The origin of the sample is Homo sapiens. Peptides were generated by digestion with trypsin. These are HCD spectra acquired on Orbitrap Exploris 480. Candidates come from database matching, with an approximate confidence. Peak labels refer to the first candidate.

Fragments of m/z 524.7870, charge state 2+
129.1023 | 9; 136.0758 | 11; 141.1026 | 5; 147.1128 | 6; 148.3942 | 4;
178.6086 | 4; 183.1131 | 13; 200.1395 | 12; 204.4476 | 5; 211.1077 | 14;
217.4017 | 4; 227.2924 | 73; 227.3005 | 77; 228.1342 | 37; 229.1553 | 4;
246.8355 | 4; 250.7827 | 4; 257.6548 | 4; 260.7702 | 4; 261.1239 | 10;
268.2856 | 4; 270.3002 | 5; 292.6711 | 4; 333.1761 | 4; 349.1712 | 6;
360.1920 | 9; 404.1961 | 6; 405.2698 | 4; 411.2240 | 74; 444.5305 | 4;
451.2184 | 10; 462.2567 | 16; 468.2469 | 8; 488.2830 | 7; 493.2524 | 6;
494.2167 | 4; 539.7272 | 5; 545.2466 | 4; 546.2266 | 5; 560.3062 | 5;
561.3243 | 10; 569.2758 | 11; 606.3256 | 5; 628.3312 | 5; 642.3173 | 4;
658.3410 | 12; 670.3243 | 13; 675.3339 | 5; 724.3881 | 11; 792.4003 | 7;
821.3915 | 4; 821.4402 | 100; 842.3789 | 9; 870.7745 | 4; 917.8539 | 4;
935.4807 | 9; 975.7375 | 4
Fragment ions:
mz,ion
147.1128,y1 +K
349.1712,y3 +SD
462.2567,y4 +L
561.3243,y5 +V
724.3881,y6 +Y
821.4402,y7 +P
411.2240,y7 2+
935.4807,y8 +N
468.2469,y8 2+
228.1342,b2 +IN
129.1023,y1-H2O
211.1077,b2-NH3
200.1395,a2
261.1239,internal PY
360.1920,internal PYV
560.3062,internal PYVLS
675.3339,internal PYVLSD
136.0758,Y immonium
Proposed sequence: INPYVLSDK [99%]
PTMs: none
Molecular formula: C48H77N11O15
Theoretical neutral mass: 1047.5601 Da
Error: -0.6 ppm
Share of listed intensity explained: 49%
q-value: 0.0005
From protein: Leucyl-cystinyl aminopeptidase (LNPEP, Q9UIQ6)
Protein's organism: Homo sapiens
Residues the ladder does not order: S7-D8
Probably mixed in: LNHQLEGLTFQM(+15.99)K, 3+, precursor 525.60. Ions: b4 493.2524, y4 569.2758, y5 670.3243, b7 792.4003